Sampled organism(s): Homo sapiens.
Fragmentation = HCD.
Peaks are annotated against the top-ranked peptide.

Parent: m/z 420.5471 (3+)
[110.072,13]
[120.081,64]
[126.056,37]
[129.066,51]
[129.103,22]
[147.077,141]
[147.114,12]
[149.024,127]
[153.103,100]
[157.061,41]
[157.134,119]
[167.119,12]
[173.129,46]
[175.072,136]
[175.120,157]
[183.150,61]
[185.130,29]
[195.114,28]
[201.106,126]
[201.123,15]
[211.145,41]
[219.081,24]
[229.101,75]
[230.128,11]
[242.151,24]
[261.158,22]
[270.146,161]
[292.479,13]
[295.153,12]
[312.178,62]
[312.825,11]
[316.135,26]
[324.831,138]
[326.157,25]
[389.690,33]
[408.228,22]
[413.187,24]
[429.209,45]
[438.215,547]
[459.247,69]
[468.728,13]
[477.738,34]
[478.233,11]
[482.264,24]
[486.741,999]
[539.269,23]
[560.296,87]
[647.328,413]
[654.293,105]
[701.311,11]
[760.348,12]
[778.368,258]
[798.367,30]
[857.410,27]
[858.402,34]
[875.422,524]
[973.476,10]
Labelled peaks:
110.072 → imm H
120.081 → imm F
147.077 → a2
157.061 → b2-18
167.119 → internal-PP-28
173.129 → internal-SL-28
175.072 → b2
175.120 → y1
183.150 → internal-LP-28
195.114 → internal-PP
201.106 → internal-PM-28
201.123 → internal-SL
211.145 → internal-LP
219.081 → internal-MS
229.101 → internal-PM
230.128 → y3(2+)
270.146 → b3-18
295.153 → y2-17
312.178 → y2
316.135 → internal-PMS
324.831 → y8(3+)
326.157 → internal-PPM
389.690 → y6(2+)
413.187 → internal-PPMS
429.209 → y7-18(2+)
438.215 → y7(2+)
459.247 → y3
477.738 → y8-18(2+)
478.233 → y8-17(2+)
482.264 → b5
486.741 → y8(2+)
560.296 → y4
647.328 → y5
701.311 → internal-PMSTFH
778.368 → y6
857.410 → y7-18
858.402 → y7-17
875.422 → y7
Match: SSLPPMSTFHR (prob. 0.99)
Formula: C55H86N16O16S | Theoretical neutral mass: 1258.6128 Da | Precursor error: +5.3 ppm | Bond coverage: 9 of 10 | Protein: Transcription factor 4 (TCF4, P15884) | Position in protein: 275-285 | Taxon: Homo sapiens